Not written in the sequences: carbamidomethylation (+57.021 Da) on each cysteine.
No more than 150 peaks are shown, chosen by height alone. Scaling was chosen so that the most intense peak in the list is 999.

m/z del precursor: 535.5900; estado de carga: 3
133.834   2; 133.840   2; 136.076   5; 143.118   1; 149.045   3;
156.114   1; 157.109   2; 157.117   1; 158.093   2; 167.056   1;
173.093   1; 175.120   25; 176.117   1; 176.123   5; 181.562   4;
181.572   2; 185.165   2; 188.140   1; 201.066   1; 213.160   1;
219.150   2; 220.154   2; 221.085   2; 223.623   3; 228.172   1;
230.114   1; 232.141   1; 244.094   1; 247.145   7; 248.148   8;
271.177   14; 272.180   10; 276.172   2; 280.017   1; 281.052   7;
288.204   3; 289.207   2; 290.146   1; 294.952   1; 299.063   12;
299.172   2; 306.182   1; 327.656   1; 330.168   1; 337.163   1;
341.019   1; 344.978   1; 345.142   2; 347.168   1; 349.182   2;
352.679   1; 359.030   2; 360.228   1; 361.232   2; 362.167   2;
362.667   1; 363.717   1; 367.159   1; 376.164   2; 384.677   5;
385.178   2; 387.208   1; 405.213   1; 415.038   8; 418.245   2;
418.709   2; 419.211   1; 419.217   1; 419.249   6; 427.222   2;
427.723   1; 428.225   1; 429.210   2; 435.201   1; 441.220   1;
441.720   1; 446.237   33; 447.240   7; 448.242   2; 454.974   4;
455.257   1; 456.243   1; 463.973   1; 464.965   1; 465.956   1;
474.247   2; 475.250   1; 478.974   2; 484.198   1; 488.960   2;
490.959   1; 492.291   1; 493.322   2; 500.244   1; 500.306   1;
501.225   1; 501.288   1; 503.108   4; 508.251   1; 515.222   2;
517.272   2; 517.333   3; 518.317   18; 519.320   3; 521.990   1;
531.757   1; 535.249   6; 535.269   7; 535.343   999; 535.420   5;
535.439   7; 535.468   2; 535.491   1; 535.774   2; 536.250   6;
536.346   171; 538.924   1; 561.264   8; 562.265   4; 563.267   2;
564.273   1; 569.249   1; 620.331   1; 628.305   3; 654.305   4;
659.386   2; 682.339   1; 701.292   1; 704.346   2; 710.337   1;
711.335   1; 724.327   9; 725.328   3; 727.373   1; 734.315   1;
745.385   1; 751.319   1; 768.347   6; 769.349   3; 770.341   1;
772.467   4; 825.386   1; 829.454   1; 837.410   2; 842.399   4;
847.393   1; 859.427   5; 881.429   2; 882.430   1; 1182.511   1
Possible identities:
1) AQHM(ox)K(ac)NIYDPSSR [99%]
Chemical formula: C67H105N21O23S | Theoretical neutral mass: 1603.7413 Da | Error: +4.3 ppm | Bond coverage: 9 of 12 | Observed mass: 1603.748 Da | Residues whose order the peaks leave open: A1-H3
Matched peaks: 175.120 y1 +R | 349.182 y3 +SS | 446.237 y4 +P | 223.623 y4^2+ | 561.264 y5 +D | 724.327 y6 +Y | 837.410 y7 +I | 337.163 b3 +AQH | 484.198 b4 +M(ox) | 654.305 b5 +K(ac) | 327.656 b5^2+ | 768.347 b6 +N | 384.677 b6^2+ | 881.429 b7 +I | 441.220 b7^2+ | 157.109 y1-H2O | 158.093 y1-NH3 | 428.225 y4-H2O | 429.210 y4-NH3 | 704.346 b6-CH4SO | 751.319 b6-NH3 | 376.164 b6-NH3^2+ | 569.249 internal HM(ox)K(ac)N | 136.076 immonium Y | 143.118 immonium K(ac) | 176.123 y1 M+1 | 385.178 b6^2+ M+1 | 441.720 b7^2+ M+1 | 447.240 y4 M+1 | 448.242 y4 M+2 | 562.265 y5 M+1 | 563.267 y5 M+2 | 564.273 y5 M+3 | 725.328 y6 M+1 | 769.349 b6 M+1 | 882.430 b7 M+1

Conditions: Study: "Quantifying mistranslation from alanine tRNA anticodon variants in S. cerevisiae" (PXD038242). Species of origin: Saccharomyces cerevisiae. The sample: material: cells; medium: medium lacking leucine and uracil. Proteolysis was carried out with trypsin. Acquisition: HCD on Orbitrap Eclipse.